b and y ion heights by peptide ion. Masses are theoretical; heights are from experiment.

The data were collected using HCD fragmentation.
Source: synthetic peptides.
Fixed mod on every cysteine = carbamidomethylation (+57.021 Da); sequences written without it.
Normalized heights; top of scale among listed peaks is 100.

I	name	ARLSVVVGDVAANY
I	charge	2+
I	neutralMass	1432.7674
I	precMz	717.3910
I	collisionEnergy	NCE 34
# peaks
	182.081|16 <y(1)>
	228.146|2 <b(2)>
	296.124|19 <y(2)>
	341.230|1 <b(3)>
	363.237|9 <b(7)++>
	367.161|3 <y(3)>
	391.748|3 <b(8)++>
	428.262|2 <b(4)>
	438.198|1 <y(4)>
	449.261|16 <b(9)++>
	498.795|7 <b(10)++>
	527.330|10 <b(5)>
	534.314|2 <b(11)++>
	569.833|1 <b(12)++>
	626.398|34 <b(6)>
	626.854|2 <b(13)++>
	681.872|1 <y(13)++>
	725.467|19 <b(7)>
	782.488|6 <b(8)>
	897.515|100 <b(9)>
	996.584|18 <b(10)>
	1067.621|20 <b(11)>
	1138.658|19 <b(12)>
	1252.701|4 <b(13)>

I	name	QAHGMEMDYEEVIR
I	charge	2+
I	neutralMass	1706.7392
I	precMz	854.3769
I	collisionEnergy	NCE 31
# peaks
	175.119|32 <y(1)>
	288.203|12 <y(2)>
	337.162|16 <b(3)>
	387.271|17 <y(3)>
	394.183|3 <b(4)>
	516.314|17 <y(4)>
	645.357|16 <y(5)>
	754.829|100 <y(12)++>
	790.348|10 <y(13)++>
	808.420|51 <y(6)>
	923.447|36 <y(7)>
	1054.487|42 <y(8)>
	1183.530|48 <y(9)>
	1314.570|20 <y(10)>
	1371.592|56 <y(11)>
	1420.551|3 <b(12)>
	1508.651|8 <y(12)>

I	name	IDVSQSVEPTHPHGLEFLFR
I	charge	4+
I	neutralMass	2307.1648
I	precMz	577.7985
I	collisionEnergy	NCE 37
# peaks
	175.119|18 <y(1)>
	229.118|59 <b(2)>
	322.187|12 <y(2)>
	328.187|10 <b(3)>
	356.195|3 <y(5)++>
	415.219|8 <b(4)>
	435.271|8 <y(3)>
	484.258|6 <y(12)+++>
	509.777|16 <y(8)++>
	543.277|5 <b(5)>
	558.303|21 <y(9)++>
	582.340|21 <y(4)>
	626.833|11 <y(10)++>
	630.309|6 <b(6)>
	677.357|5 <y(11)++>
	711.382|13 <y(5)>
	725.883|56 <y(12)++>
	790.404|8 <y(13)++>
	824.466|6 <y(6)>
	839.939|7 <y(14)++>
	881.488|34 <y(7)>
	883.455|23 <y(15)++>
	991.000|3 <y(17)++>
	1018.547|18 <y(8)>
	1115.600|100 <y(9)>
	1252.659|4 <y(10)>
	1353.706|2 <y(11)>
	1450.759|5 <y(12)>

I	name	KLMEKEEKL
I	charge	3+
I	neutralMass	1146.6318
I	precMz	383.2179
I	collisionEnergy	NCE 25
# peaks
	132.102|20 <y(1)>
	242.186|3 <b(2)>
	259.645|1 <y(4)++>
	260.197|12 <y(2)>
	315.686|2 <b(5)++>
	323.692|9 <y(5)++>
	373.227|4 <b(3)>
	380.207|3 <b(6)++>
	389.239|12 <y(3)>
	444.728|11 <b(7)++>
	453.734|59 <y(7)++>
	502.269|13 <b(4)>
	508.776|18 <b(8)++>
	510.276|100 <y(8)++>
	518.282|42 <y(4)>
	630.364|3 <b(5)>
	646.377|10 <y(5)>
	759.407|2 <b(6)>
	775.420|17 <y(6)>
	888.450|7 <b(7)>
	906.460|16 <y(7)>

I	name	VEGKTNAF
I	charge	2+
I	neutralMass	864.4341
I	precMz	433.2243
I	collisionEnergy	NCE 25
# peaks
	166.086|28 <y(1)>
	229.118|41 <b(2)>
	237.123|5 <y(2)>
	286.140|1 <b(3)>
	315.166|2 <b(6)++>
	319.169|1 <y(6)++>
	350.685|2 <b(7)++>
	351.166|1 <y(3)>
	383.690|1 <y(7)++>
	414.235|1 <b(4)>
	452.214|3 <y(4)>
	515.282|1 <b(5)>
	580.309|3 <y(5)>
	629.325|3 <b(6)>
	637.330|100 <y(6)>
	700.362|14 <b(7)>
	766.373|52 <y(7)>

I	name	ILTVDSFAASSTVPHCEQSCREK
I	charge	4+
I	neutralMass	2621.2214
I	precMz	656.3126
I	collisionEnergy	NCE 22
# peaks
	147.113|2 <y(1)>
	227.175|48 <b(2)>
	328.223|9 <b(3)>
	444.192|3 <y(10)+++>
	568.919|7 <y(14)+++>
	592.598|10 <y(15)+++>
	616.277|5 <y(16)+++>
	665.300|4 <y(17)+++>
	665.785|46 <y(10)++>
	694.311|5 <y(18)+++>
	715.319|8 <y(11)++>
	732.653|16 <y(19)+++>
	765.676|14 <y(20)+++>
	765.843|16 <y(12)++>
	799.358|100 <y(21)+++>
	809.359|21 <y(13)++>
	837.053|13 <y(22)+++>
	847.456|7 <b(8)>
	852.875|38 <y(14)++>
	888.394|26 <y(15)++>
	918.493|5 <b(9)>
	923.912|19 <y(16)++>
	997.446|7 <y(17)++>
	1098.476|15 <y(19)++>

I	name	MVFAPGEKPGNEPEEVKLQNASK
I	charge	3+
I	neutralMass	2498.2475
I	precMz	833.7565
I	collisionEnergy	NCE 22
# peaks
	147.113|2 <y(1)>
	231.116|15 <b(2)>
	234.145|2 <y(2)>
	378.185|22 <b(3)>
	449.222|24 <b(4)>
	508.790|2 <y(9)++>
	546.274|2 <b(5)>
	547.283|2 <y(5)>
	621.838|14 <y(11)++>
	660.367|4 <y(6)>
	788.462|2 <y(7)>
	820.418|9 <y(15)++>
	856.403|3 <b(16)++>
	884.465|3 <y(16)++>
	976.993|2 <b(18)++>
	977.497|7 <y(18)++>
	1026.024|100 <y(19)++>
	1061.542|14 <y(20)++>
	1135.077|27 <y(21)++>
	1257.593|5 <b(12)>

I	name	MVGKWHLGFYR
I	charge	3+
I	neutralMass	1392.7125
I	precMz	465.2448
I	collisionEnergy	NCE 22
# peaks
	175.119|1 <y(1)>
	231.116|12 <b(2)>
	288.138|1 <b(3)>
	328.182|3 <y(5)++>
	338.182|1 <y(2)>
	370.189|4 <b(6)++>
	396.711|1 <y(6)++>
	426.731|3 <b(7)++>
	455.242|1 <b(8)++>
	485.251|1 <y(3)>
	489.751|6 <y(7)++>
	542.272|14 <y(4)>
	553.798|2 <y(8)++>
	582.309|100 <y(9)++>
	631.843|36 <y(10)++>
	655.356|6 <y(5)>
	739.371|2 <b(6)>
	792.415|2 <y(6)>
	978.494|2 <y(7)>

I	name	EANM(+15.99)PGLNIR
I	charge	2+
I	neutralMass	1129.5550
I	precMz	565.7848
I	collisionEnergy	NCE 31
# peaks
	175.119|5 <y(1)>
	201.087|3 <b(2)>
	288.203|3 <y(2)>
	315.130|11 <b(3)>
	335.206|4 <y(6)++>
	402.246|7 <y(3)>
	408.723|4 <y(7)++>
	462.165|3 <b(4)>
	465.745|2 <y(8)++>
	515.330|4 <y(4)>
	572.352|9 <y(5)>
	669.404|100 <y(6)>
	816.440|4 <y(7)>
	930.483|3 <y(8)>